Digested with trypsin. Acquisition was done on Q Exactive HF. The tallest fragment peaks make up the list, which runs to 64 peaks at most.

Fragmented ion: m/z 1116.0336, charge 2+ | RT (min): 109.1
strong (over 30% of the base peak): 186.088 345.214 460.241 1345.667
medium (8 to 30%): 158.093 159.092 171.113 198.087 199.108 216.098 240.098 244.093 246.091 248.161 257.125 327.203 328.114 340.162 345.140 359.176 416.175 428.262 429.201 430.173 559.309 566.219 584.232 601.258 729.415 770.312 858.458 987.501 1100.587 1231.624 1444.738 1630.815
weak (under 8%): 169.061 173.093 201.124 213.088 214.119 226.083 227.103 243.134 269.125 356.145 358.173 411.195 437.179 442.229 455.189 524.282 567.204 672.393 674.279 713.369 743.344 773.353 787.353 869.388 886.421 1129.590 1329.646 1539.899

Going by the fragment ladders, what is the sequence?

The precursor, m/z 1116.0336 with charge state 2+, has neutral mass 2230.053 Da.

y ions read from the C-terminal end; the starting point is water plus a proton (19.018):
y2 248.161: +229.143 = a gap consistent with K + T
y3 345.214: +97.053 = P
y4 460.241: +115.027 = D
y5 559.309: +99.068 = V
y6 672.393: +113.084 = L/I
y7 729.415: +57.022 = G
y8 858.458: +129.043 = E
y9 987.501: +129.043 = E
y10 1100.587: +113.086 = L/I
y11 1231.624: +131.037 = M
y12 1345.667: +114.043 = N
y13 1444.738: +99.071 = V
y14 1630.815: +186.077 = W
Step from the final y ion to the whole peptide (MH+): 600.24 = residues left unassigned

Reading from the N-terminal end, the b series starts at a proton (1.007):
b2 186.088: +185.081 = a gap consistent with A + N, or G + Q
b3 257.125: +71.037 = A
b4 358.173: +101.048 = T
b6 601.258: +243.085 = a gap consistent with D + Q, or E + N, or G + W

Putting the steps together: [gap 185.081]AT[gap 243.085]WVNMLEEGLVDP[gap 229.143]. This is not a full sequence. L stands for leucine or isoleucine, which have the same mass.

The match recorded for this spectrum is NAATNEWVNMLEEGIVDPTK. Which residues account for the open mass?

The gap of 185.081 is NA, calculated 185.080.
The gap of 243.085 is NE, calculated 243.086.
The gap of 229.143 is TK, calculated 229.143.
Peptide mass: 2230.058 Da (calculated).

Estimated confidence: confident
Annotated peaks: 158.093 a2, 159.092 imm(W), 169.061 b2-NH3, 171.113 internal-GI, 173.093 internal-AT, 186.088 b2, 198.087 internal-TN-H2O, 199.108 internal-PT, 213.088 internal-DP, 214.119 internal-VN, 216.098 internal-TN, 226.083 internal-NE-H2O, 240.098 b3-NH3, 243.134 internal-LE, 244.093 internal-NE, 246.091 internal-NM, 248.161 y2, 257.125 b3, 327.203 y3-H2O, 340.162 b4-H2O, 345.140 internal-TNE, 345.214 y3, 358.173 b4, 359.176 internal-NML, 416.175 internal-ATNE, 429.201 internal-LEEG, 430.173 internal-NEW, 442.229 y4-H2O, 455.189 b5-NH3, 460.241 y4, 559.309 y5, 584.232 b6-NH3, 601.258 b6, 672.393 y6, 729.415 y7, 770.312 b7-NH3, 858.458 y8, 987.501 y9, 1100.587 y10, 1231.624 y11, 1345.667 y12, 1444.738 y13, 1630.815 y14